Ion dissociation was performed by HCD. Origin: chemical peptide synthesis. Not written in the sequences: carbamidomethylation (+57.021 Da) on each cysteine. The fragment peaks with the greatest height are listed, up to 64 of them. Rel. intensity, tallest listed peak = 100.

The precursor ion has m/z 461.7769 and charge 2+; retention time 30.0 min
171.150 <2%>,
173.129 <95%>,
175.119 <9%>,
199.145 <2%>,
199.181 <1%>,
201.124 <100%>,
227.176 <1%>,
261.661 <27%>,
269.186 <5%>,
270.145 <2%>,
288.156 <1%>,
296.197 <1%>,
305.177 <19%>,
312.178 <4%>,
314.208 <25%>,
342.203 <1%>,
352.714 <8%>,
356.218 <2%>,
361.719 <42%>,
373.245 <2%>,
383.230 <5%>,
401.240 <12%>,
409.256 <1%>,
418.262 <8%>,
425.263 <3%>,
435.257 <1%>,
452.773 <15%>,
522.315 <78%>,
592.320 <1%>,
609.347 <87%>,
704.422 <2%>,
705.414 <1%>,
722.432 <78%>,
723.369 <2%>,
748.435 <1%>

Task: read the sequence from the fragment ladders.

In neutral form, the 2+ precursor at m/z 461.7769 has a mass of 921.539 Da.

y series (read from the C-terminus; start 19.018, water plus a proton):
y1 175.119: +156.101 = R
y2 312.178: +137.059 = H
y3 425.263: +113.085 = L/I
y4 522.315: +97.052 = P
y5 609.347: +87.032 = S
y6 722.432: +113.085 = L/I
Final y -> MH+: 200.11 = a gap that may be L/I + S, or T + V (this step gives no order)

b ladder, starting at 1.007 for a proton, read from the N-terminus:
b2 201.124: +200.117 = a gap that may be L/I + S, or T + V (this step gives no order)
b3 314.208: +113.084 = L/I
b4 401.240: +87.032 = S
b 748.435: +347.195 = an unread stretch
Spacing between the final b ion and MH+ minus water: 156.10 = R

Combined: [200.117 Da]LSPLHR. These steps give only the mass of each gap. L = Leu or Ile.

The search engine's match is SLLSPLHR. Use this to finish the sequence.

Gap 200.117 -> SL (200.116)
The peptide's calculated mass is 921.540 Da.

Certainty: firm, 99%
Fragment assignments:
ion	m/z
a2	173.129
y1	175.119
int LL-CO	199.181
b2	201.124
int LL	227.176
y4++	261.661
b3-H2O	296.197
y5++	305.177
y2	312.178
b3	314.208
y6-H2O++	352.714
y6++	361.719
a4	373.245
b4-H2O	383.230
b4	401.240
y7-H2O++	409.256
y7++	418.262
y3	425.263
precursor-H2O++	452.773
y4	522.315
y5-NH3	592.320
y5	609.347
y6-H2O	704.422
y6	722.432
b7	748.435